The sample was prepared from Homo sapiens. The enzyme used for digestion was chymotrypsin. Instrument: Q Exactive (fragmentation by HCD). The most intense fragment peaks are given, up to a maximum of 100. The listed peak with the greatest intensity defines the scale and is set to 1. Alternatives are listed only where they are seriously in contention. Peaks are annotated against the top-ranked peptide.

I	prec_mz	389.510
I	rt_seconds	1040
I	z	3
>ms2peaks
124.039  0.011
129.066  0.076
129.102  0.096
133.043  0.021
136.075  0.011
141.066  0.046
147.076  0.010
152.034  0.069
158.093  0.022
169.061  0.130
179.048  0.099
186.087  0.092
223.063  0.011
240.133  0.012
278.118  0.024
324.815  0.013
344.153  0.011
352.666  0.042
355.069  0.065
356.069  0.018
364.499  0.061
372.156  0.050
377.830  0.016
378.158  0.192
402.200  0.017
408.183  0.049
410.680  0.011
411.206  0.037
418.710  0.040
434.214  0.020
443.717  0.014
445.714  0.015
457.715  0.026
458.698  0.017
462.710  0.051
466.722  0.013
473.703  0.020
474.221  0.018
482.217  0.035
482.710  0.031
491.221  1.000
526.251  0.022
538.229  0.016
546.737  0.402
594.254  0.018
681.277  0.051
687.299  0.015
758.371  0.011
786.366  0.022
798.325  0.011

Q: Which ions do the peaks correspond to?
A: 133.043 (imm. C(cam)), 158.093 (a2), 169.061 (b2-NH3), 179.048 (y1), 186.087 (b2), 278.118 (y2), 410.680 (y6-NH3^2), 434.214 (y3), 462.710 (y7^2), 482.217 (y8-H2O^2), 482.710 (y8-NH3^2), 491.221 (y8^2), 546.737 (y9-NH3^2), 594.254 (y4), 681.277 (y5)

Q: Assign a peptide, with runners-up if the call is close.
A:
#1 GQGSRSC[+57.0215]RVC[+57.0215]: firm, 99%

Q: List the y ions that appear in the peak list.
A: y1, y2, y3, y4, y5, y7 and y8.